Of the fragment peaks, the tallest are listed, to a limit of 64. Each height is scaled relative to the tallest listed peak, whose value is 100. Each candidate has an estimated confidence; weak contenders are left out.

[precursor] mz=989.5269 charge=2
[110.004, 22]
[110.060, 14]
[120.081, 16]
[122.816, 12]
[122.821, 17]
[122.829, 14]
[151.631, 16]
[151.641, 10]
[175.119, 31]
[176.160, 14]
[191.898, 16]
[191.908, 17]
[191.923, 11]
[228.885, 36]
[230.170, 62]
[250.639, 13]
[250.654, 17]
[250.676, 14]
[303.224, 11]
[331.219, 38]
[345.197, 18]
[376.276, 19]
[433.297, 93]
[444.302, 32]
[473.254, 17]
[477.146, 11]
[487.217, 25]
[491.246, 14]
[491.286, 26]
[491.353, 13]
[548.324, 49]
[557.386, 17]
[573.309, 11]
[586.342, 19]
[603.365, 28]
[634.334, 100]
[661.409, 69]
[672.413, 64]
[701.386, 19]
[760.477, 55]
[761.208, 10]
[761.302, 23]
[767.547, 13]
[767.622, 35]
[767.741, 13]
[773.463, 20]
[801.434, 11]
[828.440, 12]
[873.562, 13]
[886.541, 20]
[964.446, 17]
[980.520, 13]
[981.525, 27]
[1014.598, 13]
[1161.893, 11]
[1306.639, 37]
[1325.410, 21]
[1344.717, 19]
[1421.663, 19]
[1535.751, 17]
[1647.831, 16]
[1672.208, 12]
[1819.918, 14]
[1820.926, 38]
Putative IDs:
1. [TMT6plex]-TLLDTLQSQDGMASLR 0.99
Modified residues: a TMT 6/10/11-plex tag on the N-terminus | Molecular formula: C80[13C]4H145N22[15N]O29S | Calculated mass: 1977.0404 Da | Explained intensity: 34% | Backbone bonds with an ion: 9 of 15 | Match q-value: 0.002 | Measured neutral mass: 1977.039 Da | Termini: one end was not made by the enzyme | Residues the ladder does not order: S8-D10, G11-L15
Peak assignments: 634.334 (y6+); 672.413 (b4+); 230.170 (tag ion); 331.219 (b1+); 1306.639 (y12+); 444.302 (b2+); 175.119 (y1+); 773.463 (b5+); 886.541 (b6+); 1421.663 (y13+); 1344.717 (b10+); 557.386 (b3+); 964.446 (y9+); 1647.831 (y15+); 1014.598 (b7+); 980.520 (prec-H2O++); 303.224 (a1+)

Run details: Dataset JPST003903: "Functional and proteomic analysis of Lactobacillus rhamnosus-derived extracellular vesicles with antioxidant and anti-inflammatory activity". The sample is from Lacticaseibacillus rhamnosus. The sample: strain: BS-Pro-8 (KCTC 15876BP); material: bacterial vesicles (extracellular vesicles and cell-derived vesicles, pooled); method: TMT 6-plex, nano-LC C18, Orbitrap Exploris 480; tmt channels: extracellular vesicles and cell-derived vesicles. The protease used was trypsin. Ions fragmented via HCD.